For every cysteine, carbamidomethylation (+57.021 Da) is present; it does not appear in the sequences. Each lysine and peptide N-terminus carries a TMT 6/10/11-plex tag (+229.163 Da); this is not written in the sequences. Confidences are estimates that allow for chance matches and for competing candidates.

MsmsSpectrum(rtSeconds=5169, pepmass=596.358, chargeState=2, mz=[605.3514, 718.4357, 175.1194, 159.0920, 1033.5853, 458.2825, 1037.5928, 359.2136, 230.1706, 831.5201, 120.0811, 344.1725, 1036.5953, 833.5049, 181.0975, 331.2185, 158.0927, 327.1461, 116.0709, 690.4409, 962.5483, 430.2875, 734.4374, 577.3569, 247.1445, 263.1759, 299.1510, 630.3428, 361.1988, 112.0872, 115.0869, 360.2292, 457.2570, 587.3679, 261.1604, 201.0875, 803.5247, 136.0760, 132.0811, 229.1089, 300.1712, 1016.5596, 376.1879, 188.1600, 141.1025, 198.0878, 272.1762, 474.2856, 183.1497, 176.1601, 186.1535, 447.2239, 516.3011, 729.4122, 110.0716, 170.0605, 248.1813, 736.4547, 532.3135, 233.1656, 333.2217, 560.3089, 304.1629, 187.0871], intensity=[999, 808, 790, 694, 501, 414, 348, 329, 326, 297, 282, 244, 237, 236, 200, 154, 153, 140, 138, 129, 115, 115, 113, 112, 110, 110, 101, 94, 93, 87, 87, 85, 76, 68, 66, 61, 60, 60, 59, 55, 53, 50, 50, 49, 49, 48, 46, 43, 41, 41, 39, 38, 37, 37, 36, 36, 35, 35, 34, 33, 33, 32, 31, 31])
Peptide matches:
#1 EVFLLWR	0.99
Modifications: only the fixed ones; Theoretical neutral mass: 1190.7015 Da; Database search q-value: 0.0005; From protein: Transmembrane protein 126 (Tmem126, Q9VLM7); Location: 160-166; Order taken from the database: none
Interpreted peaks:
m/z 112.0872: Imm-R-NH3
m/z 120.0811: Imm-F
m/z 158.0927: y1-NH3
m/z 159.0920: Imm-W
m/z 175.1194: y1
m/z 230.1706: cleaved tag
m/z 233.1656: internal FL-CO
m/z 247.1445: internal VF
m/z 261.1604: internal FL
m/z 272.1762: internal LW-CO
m/z 300.1712: internal LW
m/z 331.2185: a1
m/z 344.1725: y2-NH3
m/z 359.2136: b1
m/z 360.2292: internal VFL
m/z 361.1988: y2
m/z 430.2875: a2
m/z 457.2570: y3-NH3
m/z 458.2825: b2
m/z 474.2856: y3
m/z 577.3569: a3
m/z 587.3679: y4
m/z 605.3514: b3
m/z 690.4409: a4
m/z 718.4357: b4
m/z 734.4374: y5
m/z 803.5247: a5
m/z 831.5201: b5
m/z 833.5049: y6

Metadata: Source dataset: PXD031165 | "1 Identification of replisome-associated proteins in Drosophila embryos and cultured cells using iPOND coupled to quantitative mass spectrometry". Organism of origin: Drosophila melanogaster. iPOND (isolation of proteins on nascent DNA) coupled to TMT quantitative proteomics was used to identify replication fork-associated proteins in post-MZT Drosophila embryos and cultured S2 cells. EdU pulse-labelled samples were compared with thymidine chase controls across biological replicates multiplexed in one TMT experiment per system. Sample details: extract: iPOND streptavidin pull-down of EdU-labelled nascent chromatin; multiplexed conditions: EdU pulse and thymidine chase replicates. Protease used: trypsin. Peptides were fragmented with HCD.